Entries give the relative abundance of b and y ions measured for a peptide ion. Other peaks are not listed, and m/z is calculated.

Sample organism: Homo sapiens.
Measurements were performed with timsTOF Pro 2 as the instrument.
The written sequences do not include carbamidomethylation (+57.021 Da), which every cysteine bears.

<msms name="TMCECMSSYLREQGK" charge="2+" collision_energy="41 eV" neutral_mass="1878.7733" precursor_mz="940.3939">
<mz>204.134 393.126 617.337 893.484 987.304 1198.589</mz>
<intensity>8.2 100.0 44.3 72.1 30.3 34.4</intensity>
<annotation>"y2" "b3" "y5" "y7" "b8" "y10"</annotation>
</msms>

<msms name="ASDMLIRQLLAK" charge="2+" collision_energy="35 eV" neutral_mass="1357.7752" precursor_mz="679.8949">
<mz>218.150 274.103 331.234 444.318 518.228 572.377 631.312 728.478 787.413 841.562 915.472 954.646 1028.556 1085.686 1141.640 1200.713 1212.677 1287.745</mz>
<intensity>54.9 69.2 75.2 77.4 42.8 20.3 63.1 75.9 57.9 88.7 54.2 49.6 44.4 78.2 100.0 42.8 87.2 37.6</intensity>
<annotation>"y2" "b3" "y3" "y4" "b5" "y5" "b6" "y6" "b7" "y7" "b8" "y8" "b9" "y9" "b10" "y10" "b11" "y11"</annotation>
</msms>

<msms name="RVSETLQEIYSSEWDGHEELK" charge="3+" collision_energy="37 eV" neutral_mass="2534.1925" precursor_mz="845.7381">
<mz>407.725 472.246 472.251 518.282 528.788 571.759 573.299 615.275 653.836 655.341 658.791 686.383 712.362 740.323 796.865 814.442 827.389 943.484 1009.466 1013.469 1056.568 1138.509 1142.511 1195.051 1219.632 1229.543 1316.575 1479.639</mz>
<intensity>10.3 93.3 67.0 47.4 53.6 82.5 22.2 33.5 45.9 24.2 96.4 53.1 31.4 100.0 50.5 46.9 47.4 41.2 38.1 62.4 48.5 93.3 36.1 39.7 38.1 19.6 51.6 25.3</intensity>
<annotation>"b7 2+" "b8 2+" "b4" "y4" "b9 2+" "y9 2+" "b5" "y10 2+" "b11 2+" "y5" "y11 2+" "b6" "y6" "y12 2+" "y13 2+" "b7" "y7" "b8" "b17 2+" "y8" "b9" "b19 2+" "y9" "b20 2+" "b10" "y10" "y11" "y12"</annotation>
</msms>